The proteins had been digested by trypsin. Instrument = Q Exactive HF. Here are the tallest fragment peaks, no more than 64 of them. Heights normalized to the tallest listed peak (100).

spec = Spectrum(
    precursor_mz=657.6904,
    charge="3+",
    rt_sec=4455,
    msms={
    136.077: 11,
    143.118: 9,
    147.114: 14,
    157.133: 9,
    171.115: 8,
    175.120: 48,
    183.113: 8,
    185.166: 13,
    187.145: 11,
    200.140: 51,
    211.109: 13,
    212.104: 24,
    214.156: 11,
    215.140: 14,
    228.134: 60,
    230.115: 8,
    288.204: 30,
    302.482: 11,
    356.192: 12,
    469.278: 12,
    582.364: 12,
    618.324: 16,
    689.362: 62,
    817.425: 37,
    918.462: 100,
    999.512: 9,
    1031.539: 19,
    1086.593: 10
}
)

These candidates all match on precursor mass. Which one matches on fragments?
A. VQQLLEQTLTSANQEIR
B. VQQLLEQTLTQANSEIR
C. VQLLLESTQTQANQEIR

Choose B, VQQLLEQTLTQANSEIR. Matching the b and y ions to the spectrum gives 9 for A, 11 for B and 3 for C.

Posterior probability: 99%
Peak assignments: {"y1": 175.120, "y2": 288.204, "y5": 618.324, "y6": 689.362, "y7": 817.425, "y8": 918.462, "y9": 1031.539, "b2": 228.134, "b3": 356.192, "b4": 469.278, "b5": 582.364, "b2-NH3": 211.109, "a2": 200.140, "int TL-CO": 187.145, "int QT-H2O": 212.104, "int TL": 215.140, "int QT": 230.115}